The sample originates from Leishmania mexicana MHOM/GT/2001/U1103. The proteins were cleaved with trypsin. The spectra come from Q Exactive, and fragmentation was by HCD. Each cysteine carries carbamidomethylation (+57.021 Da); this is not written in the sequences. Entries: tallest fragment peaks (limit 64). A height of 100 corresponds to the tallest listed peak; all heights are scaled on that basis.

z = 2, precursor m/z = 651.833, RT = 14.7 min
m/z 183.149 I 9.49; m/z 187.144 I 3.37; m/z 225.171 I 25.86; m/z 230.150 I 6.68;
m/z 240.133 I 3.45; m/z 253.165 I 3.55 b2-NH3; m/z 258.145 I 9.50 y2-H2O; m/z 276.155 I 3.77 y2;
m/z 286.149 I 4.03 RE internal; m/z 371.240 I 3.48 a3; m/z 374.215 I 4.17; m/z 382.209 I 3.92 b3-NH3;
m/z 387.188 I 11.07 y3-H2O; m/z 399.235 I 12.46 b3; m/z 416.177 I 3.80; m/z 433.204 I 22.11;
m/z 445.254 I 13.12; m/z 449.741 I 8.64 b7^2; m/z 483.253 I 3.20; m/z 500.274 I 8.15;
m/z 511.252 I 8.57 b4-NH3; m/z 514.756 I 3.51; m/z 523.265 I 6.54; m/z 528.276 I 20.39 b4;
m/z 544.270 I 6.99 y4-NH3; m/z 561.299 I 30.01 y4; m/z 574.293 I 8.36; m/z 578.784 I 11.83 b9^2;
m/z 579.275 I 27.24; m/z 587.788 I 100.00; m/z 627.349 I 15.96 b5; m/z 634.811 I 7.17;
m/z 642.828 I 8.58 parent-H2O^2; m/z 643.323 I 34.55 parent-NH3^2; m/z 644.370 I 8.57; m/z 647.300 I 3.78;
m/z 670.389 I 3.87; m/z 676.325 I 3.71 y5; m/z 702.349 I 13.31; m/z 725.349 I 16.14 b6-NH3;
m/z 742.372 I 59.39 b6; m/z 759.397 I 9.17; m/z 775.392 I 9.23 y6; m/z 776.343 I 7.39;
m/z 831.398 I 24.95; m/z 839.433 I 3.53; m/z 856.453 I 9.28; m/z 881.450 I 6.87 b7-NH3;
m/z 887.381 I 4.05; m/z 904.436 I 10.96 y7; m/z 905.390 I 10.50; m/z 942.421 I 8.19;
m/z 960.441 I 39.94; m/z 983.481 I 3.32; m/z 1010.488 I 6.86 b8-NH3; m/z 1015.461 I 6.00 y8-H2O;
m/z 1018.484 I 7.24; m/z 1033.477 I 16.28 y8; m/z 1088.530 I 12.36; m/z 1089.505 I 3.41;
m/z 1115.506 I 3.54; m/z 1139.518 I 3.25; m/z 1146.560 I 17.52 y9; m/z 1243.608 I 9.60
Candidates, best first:
- RIEEVDREEK	0.90
Modified residues: none; Elemental formula: C53H91N17O21; Calculated monoisotopic mass: 1301.6575 Da; Intensity explained: 44%; Cleavages seen: 9 of 9; Observed mass: 1301.651 Da; Order not fixed by the main ion series: none